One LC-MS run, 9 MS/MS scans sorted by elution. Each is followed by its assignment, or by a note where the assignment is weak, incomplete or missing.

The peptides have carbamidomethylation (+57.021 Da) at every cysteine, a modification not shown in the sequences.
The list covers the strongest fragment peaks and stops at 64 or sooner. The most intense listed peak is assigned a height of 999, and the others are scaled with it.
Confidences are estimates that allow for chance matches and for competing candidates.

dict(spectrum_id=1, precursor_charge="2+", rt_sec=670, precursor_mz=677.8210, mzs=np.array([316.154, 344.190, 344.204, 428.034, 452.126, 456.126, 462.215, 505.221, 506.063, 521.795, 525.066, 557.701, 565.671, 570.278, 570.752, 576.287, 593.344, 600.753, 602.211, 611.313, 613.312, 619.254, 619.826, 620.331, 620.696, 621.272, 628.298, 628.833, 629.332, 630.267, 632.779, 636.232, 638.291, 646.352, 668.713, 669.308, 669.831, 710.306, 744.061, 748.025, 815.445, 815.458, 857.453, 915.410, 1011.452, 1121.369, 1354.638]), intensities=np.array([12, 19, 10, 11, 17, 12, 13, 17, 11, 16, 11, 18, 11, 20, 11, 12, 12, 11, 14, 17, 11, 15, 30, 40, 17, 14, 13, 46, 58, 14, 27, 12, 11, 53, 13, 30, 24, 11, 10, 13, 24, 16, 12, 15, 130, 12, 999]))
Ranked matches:
#1 TNKPST[+79.9663]PTTATR, probability 55%
#2 TNKPS[+79.9663]TPTTATR, probability 30%
Fragment matches, assuming the first: b3 = 344.190, y10²⁺ = 570.278, b6-H3PO4 = 611.313, precursor-H3PO4²⁺ = 628.833, y6-NH3 = 629.332, y6 = 646.352, precursor-NH3²⁺ = 669.308, y9 = 1011.452, precursor = 1354.638

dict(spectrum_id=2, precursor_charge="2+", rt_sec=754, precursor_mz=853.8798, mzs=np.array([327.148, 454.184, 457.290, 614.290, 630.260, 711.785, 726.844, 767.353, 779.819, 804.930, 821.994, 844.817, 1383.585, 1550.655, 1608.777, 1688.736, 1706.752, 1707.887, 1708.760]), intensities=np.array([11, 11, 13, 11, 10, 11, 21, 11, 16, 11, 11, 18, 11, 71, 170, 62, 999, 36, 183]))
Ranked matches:
#1 GVPAGNS[+79.9663]DTEGGQPGRK, probability 45%
#2 GVPAGNSDT[+79.9663]EGGQPGRK, probability 15%
Fragment matches, assuming the first: y4 = 457.290, y12-H3PO4²⁺ = 614.290, y15-H3PO4²⁺ = 726.844, y15 = 1550.655, precursor = 1706.752

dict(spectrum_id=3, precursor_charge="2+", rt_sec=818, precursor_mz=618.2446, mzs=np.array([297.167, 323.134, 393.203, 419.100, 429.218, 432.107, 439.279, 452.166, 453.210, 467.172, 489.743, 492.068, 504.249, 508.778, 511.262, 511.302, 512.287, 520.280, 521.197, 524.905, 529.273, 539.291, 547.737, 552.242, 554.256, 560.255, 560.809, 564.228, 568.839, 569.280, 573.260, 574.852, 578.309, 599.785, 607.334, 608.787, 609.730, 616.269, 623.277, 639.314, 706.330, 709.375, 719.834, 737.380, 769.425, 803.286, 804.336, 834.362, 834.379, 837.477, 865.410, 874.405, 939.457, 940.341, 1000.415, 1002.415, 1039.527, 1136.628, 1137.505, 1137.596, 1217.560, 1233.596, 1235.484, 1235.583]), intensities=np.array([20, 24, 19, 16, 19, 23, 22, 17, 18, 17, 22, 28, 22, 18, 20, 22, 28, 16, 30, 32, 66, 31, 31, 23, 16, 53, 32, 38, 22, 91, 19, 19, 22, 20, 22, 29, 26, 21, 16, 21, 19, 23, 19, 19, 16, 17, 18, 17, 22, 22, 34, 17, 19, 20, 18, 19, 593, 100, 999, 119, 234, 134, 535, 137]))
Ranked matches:
#1 AGS[+79.9663]RLS[+79.9663]AEER, probability 90%
Modified residues: phosphorylation on S3 and phosphorylation on S6
Error: +0.2 ppm
Share of listed intensity explained: 15%
Bonds covered: 3 of 9
Fragment matches: b4 = 452.166, y4 = 504.249, y5-H3PO4 = 573.260, precursor-NH3²⁺ = 609.730, b7 = 803.286, b8-H3PO4 = 834.362, precursor = 1235.484

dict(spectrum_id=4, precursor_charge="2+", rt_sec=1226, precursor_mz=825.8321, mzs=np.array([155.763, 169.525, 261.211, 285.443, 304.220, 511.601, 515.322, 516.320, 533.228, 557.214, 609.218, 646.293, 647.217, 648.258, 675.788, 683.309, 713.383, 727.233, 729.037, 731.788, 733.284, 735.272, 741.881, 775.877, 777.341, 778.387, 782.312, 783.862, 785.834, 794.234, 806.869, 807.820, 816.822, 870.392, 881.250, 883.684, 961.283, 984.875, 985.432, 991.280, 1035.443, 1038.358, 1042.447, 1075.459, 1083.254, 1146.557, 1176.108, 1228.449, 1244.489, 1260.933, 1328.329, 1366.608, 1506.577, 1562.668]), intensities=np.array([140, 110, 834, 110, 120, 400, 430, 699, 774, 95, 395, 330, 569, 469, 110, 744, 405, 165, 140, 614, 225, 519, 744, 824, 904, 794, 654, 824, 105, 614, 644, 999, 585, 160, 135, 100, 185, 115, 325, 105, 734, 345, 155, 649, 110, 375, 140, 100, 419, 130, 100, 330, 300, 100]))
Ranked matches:
#1 STSMDSGSSES[+79.9663]PASLK, probability 75%
#2 STSMDSGSS[+79.9663]ESPASLK, probability 5%
#3 STSMDSGS[+79.9663]SESPASLK, probability 5%
Fragment matches, assuming the first: y5 = 515.322, b6 = 609.218, y7-H3PO4 = 713.383, y14²⁺ = 731.788, b8-H2O = 735.272, y15²⁺ = 782.312, precursor-H2O²⁺ = 816.822, y9 = 985.432, b11-H3PO4 = 1038.358, y10 = 1042.447, y12 = 1244.489

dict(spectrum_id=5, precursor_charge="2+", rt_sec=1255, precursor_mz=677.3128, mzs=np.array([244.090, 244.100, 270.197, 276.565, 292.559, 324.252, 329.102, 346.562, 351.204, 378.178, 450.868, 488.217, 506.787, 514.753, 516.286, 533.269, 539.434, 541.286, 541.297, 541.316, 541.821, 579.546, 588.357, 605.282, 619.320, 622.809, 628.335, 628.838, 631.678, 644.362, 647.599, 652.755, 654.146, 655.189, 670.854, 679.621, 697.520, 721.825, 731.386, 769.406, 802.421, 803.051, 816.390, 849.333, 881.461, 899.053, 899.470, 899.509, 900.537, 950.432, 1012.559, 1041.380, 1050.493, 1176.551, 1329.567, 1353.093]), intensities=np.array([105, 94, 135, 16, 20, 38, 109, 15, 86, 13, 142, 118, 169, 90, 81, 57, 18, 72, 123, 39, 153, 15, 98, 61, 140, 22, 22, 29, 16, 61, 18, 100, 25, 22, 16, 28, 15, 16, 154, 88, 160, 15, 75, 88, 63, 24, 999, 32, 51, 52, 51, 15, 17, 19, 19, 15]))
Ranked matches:
#1 SSS[+79.9663]LPASQNNLR, probability 50%
#2 S[+79.9663]SSLPASQNNLR, probability 25%
#3 SS[+79.9663]SLPASQNNLR, probability 20%
Fragment matches, assuming the first: b3-H3PO4 = 244.090, y9²⁺ = 506.787, y4 = 516.286, y10-H3PO4²⁺ = 541.286, precursor-H3PO4²⁺ = 628.335, precursor-H3PO4²⁺ iso1 = 628.838, y5 = 644.362, y6 = 731.386, y7 = 802.421, y8-H2O = 881.461, y8 = 899.470, y9 = 1012.559

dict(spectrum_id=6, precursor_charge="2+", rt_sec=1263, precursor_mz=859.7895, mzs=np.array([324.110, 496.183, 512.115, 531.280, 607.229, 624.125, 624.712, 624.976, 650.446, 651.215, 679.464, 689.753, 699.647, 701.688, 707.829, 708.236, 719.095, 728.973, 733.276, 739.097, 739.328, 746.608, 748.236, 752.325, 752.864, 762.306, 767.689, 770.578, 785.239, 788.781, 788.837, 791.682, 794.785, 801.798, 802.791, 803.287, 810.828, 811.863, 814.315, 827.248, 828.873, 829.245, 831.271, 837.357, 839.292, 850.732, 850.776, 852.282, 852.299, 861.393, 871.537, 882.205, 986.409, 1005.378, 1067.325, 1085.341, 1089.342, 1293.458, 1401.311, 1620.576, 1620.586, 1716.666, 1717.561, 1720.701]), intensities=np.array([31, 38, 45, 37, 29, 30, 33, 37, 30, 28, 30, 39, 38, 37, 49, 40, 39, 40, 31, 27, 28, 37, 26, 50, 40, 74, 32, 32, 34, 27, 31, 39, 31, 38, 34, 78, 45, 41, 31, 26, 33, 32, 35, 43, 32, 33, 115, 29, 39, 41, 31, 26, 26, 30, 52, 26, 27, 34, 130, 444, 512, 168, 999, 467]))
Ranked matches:
#1 NFDEES[+79.9663]NASMS[+79.9663]TAR, probability 20%
#2 NFDEES[+79.9663]NAS[+79.9663]MSTAR, probability 15%
#3 NFDEES[+79.9663]NASMST[+79.9663]AR, probability 10%
#4 NFDEESNAS[+79.9663]MS[+79.9663]TAR, probability 5%
Fragment matches, assuming the first: y4-H2O = 496.183, precursor-H2O²⁺ = 850.776, y9-NH3 = 1067.325

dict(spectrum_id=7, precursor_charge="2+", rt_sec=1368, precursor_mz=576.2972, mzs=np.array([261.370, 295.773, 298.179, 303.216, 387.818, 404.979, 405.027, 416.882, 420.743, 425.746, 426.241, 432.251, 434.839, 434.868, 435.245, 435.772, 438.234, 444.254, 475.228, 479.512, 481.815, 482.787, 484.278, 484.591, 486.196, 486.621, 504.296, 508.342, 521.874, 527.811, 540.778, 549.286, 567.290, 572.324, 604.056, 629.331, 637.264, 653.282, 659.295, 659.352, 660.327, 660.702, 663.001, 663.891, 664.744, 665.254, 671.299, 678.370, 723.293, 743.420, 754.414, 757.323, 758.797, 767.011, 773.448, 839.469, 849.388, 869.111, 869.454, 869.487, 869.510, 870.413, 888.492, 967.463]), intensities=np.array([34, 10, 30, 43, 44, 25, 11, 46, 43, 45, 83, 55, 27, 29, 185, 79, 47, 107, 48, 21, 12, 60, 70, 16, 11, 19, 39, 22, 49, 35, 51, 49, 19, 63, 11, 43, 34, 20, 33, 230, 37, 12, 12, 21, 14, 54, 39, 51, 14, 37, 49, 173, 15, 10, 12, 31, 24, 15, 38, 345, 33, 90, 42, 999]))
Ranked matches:
#1 ALPLSS[+79.9663]AEKR, probability 90%
#2 ALPLS[+79.9663]SAEKR, probability 10%
Modified residues: phosphorylation on S6
Error: +4.4 ppm
Share of listed intensity explained: 58%
Bonds covered: 5 of 9
Fragment matches, assuming the first: internal-PLS = 298.179, y2 = 303.216, y8-H3PO4²⁺ = 435.245, y8-H2O²⁺ = 475.228, y9²⁺ = 540.778, precursor-H2O²⁺ = 567.290, y5-H3PO4 = 572.324, y6-H3PO4 = 659.352, internal-PLSS[+79.9663]AE = 665.254, y6 = 757.323, b8 = 849.388, y8-H3PO4 = 869.487, y7 = 870.413, y8 = 967.463

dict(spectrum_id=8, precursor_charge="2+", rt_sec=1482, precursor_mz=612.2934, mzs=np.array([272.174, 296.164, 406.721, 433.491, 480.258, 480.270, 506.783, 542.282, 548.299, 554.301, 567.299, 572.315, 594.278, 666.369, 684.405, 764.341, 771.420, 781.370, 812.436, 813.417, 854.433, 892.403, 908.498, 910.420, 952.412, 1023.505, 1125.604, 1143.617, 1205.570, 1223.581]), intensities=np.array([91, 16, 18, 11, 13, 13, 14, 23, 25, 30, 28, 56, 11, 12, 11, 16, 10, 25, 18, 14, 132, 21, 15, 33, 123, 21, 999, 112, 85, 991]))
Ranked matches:
#1 [+42.0106]-ASLEVSRS[+79.9663]PR, probability 90%
#2 [+42.0106]-ASLEVS[+79.9663]RSPR, probability 10%
Modified residues: acetylation on the N-terminus and phosphorylation on S8
Error: +1.2 ppm
Share of listed intensity explained: 52%
Bonds covered: 5 of 9
Fragment matches, assuming the first: y2 = 272.174, b3-H2O = 296.164, y7-H3PO4²⁺ = 406.721, y9-H3PO4²⁺ = 506.783, b5 = 542.282, y6-NH3 = 764.341, y6 = 781.370, y7-H3PO4 = 812.436, b8-H3PO4 = 854.433, y7-H2O = 892.403, y7 = 910.420, b8 = 952.412, y8 = 1023.505, precursor = 1223.581

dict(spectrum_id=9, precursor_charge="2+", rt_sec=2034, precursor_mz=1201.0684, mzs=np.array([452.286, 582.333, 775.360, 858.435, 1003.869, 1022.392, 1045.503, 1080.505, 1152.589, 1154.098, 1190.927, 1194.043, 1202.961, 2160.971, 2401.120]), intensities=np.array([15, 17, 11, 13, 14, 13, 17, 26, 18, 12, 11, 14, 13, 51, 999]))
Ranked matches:
#1 IQPLEPDSPTGLSENPT[+79.9663]PATEK, probability 20%
#2 IQPLEPDS[+79.9663]PTGLSENPTPATEK, probability 20%
#3 IQPLEPDSPTGLS[+79.9663]ENPTPATEK, probability 10%
#4 IQPLEPDSPTGLSENPTPAT[+79.9663]EK, probability 5%
Fragment matches, assuming the first: b4 = 452.286, y20²⁺ = 1080.505, precursor = 2401.120

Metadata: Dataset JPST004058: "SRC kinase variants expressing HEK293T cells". Sampled organism(s): Homo sapiens. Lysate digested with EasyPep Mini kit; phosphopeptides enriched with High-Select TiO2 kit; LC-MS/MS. Sample conditions: strain: HEK293T; material: cell lysate; extract: TiO2 phosphopeptide enrichment; genotype: GFP only (control). The digest was prepared with trypsin.